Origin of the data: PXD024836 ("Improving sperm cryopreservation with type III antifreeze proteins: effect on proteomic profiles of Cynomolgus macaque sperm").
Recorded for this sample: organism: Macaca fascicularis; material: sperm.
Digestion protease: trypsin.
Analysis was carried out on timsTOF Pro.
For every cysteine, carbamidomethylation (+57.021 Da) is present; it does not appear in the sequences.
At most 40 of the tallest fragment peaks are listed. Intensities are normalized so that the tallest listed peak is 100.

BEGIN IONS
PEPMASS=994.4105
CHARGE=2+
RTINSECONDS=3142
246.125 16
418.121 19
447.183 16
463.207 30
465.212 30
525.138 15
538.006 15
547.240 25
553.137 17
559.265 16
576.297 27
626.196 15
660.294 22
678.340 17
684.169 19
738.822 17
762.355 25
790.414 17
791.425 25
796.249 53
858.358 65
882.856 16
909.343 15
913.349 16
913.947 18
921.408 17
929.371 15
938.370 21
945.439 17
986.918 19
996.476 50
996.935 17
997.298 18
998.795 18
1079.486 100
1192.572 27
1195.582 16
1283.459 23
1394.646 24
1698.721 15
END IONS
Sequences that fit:
1. ICCCAMLECLTLSDNK (confidence 0.90)
Chemical formula: C78H134N22O28S5 | Error: -13.9 ppm | Measured neutral mass: 1986.806 Da
Fragment matches:
246.125,a2
463.207,y4
559.265,y5-NH3
576.297,y5
790.414,y7
796.249,b6
909.343,b7
1079.486,y9
1192.572,y10
1394.646,y12